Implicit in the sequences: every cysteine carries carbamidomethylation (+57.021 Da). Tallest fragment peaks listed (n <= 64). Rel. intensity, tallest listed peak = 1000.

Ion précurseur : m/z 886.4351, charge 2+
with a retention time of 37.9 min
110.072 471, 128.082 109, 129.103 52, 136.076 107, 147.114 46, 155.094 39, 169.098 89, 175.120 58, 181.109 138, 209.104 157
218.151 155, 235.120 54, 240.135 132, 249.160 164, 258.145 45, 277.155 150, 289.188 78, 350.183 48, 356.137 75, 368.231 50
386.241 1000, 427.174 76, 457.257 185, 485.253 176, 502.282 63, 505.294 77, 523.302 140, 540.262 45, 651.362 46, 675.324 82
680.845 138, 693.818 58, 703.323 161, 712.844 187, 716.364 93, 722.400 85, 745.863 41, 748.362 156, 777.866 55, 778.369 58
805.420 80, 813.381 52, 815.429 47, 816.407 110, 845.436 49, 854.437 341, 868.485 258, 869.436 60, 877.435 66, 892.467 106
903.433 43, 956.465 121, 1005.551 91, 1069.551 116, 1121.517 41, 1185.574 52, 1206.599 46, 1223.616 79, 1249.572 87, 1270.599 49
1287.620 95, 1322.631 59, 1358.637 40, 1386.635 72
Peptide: YLAHW(diox)LSM(ox)AQHPAAK
Conf.: probable
Molecular formula: C80H118N22O22S
Theoretical neutral mass: 1770.8512 Da
Precursor mass error: +2.5 ppm
Intensity explained: 87%
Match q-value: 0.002
Neutral mass: 1770.856 Da
Residues the ladder does not order: Y1-L2
Fragment matches: y1 at 147.114, y2 at 218.151, y3 at 289.188, y4 at 386.241, y5 at 523.302, y6 at 651.362, y7 at 722.400, y8 at 869.436, y9 at 956.465, y10 at 1069.551, y11 at 1287.620, y12++ at 712.844, y13++ at 748.362, b2 at 277.155, b4 at 485.253, b5 at 703.323, b6 at 816.407, b7 at 903.433, b9 at 1121.517, b10 at 1249.572, b11 at 1386.635, b11++ at 693.818, b13++ at 777.866, b14++ at 813.381, y1-H2O at 129.103, y4-H2O at 368.231, y9-CH4SO at 892.467, y10-CH4SO at 1005.551, y11-CH4SO at 1223.616, y11-NH3 at 1270.599, y12-CH4SO++ at 680.845, y13-CH4SO++ at 716.364, b10-CH4SO at 1185.574, b11-CH4SO at 1322.631, a2 at 249.160, a4 at 457.257, a5 at 675.324, a11 at 1358.637, prec-CH4SO++ at 854.437, prec-H2O++ at 877.435, internal PA at 169.098, internal AH-CO at 181.109, internal AH at 209.104, internal HP at 235.120, internal PAA at 240.135, internal HW(diox) at 356.137, internal AHW(diox) at 427.174, internal LAHW(diox) at 540.262, imm(H) at 110.072, imm(Y) at 136.076, b13++ isotope at 778.369

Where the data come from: In terms of species, the sample is from Homo sapiens. Peptides were produced with trypsin as the protease. Data were collected with HCD fragmentation on Q Exactive.